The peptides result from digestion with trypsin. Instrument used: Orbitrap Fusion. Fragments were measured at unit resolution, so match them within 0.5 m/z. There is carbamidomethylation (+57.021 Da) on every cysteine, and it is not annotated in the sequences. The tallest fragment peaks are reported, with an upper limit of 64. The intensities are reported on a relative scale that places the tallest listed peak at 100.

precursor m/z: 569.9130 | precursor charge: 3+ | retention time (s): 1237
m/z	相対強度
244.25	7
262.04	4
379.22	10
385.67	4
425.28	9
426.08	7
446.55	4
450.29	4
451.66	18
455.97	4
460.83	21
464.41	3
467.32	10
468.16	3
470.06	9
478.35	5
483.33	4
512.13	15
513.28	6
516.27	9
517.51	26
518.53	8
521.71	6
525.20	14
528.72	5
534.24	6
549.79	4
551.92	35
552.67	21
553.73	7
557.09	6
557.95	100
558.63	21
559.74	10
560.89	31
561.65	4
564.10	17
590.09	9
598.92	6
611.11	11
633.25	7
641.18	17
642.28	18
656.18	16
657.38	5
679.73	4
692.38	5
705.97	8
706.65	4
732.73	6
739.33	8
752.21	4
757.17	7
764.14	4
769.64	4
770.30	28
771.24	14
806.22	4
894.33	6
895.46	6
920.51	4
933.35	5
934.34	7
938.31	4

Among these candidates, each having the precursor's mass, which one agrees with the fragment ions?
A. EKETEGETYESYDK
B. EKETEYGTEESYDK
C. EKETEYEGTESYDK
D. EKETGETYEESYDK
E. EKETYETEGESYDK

D, peptide EKETGETYEESYDK. Number of matched b and y ions: 10 for A, 14 for B, 11 for C, 16 for D and 11 for E.

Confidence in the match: secure
Peak assignments: 262.04 (y2); 379.22 (b7-H2O++); 425.28 (y3); 460.83 (b8-H2O++); 467.32 (y7++); 470.06 (b8++ or b4-H2O); 512.13 (y4); 513.28 (y4 13C); 517.51 (y8++); 525.20 (b9-H2O++); 534.24 (b9++); 564.10 (precursor-H2O+++); 598.92 (b10++); 611.11 (y10++); 641.18 (y5); 642.28 (b11++); 656.18 (b6-H2O); 657.38 (b6-H2O 13C); 770.30 (y6); 771.24 (y6 13C); 933.35 (y7); 938.31 (b8)